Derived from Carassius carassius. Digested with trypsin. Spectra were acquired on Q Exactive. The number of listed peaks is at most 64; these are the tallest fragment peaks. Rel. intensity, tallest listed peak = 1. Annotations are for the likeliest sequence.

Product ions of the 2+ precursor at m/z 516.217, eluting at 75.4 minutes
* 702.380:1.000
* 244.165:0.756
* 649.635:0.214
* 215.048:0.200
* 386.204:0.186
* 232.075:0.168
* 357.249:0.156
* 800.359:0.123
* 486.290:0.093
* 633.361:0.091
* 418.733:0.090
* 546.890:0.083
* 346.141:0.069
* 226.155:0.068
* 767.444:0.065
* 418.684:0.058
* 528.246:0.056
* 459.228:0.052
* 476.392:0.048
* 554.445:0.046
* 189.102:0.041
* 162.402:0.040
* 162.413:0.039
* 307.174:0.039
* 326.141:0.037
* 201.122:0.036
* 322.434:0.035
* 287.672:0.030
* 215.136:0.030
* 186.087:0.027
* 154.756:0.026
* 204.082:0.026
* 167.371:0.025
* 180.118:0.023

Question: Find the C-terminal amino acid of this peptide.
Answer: Lysine [K].

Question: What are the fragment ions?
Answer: 244.165 (y2) | 357.249 (y3) | 486.290 (y4) | 633.361 (y5) | 800.359 (y6) | 232.075 (b2) | 226.155 (y2-H2O) | 702.380 (y6-H3PO4) | 204.082 (a2)

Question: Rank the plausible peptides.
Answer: AC[+57.0215]S[+79.9663]FELPK
Assignment confidence: near certain, 99%

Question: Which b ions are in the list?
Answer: b2.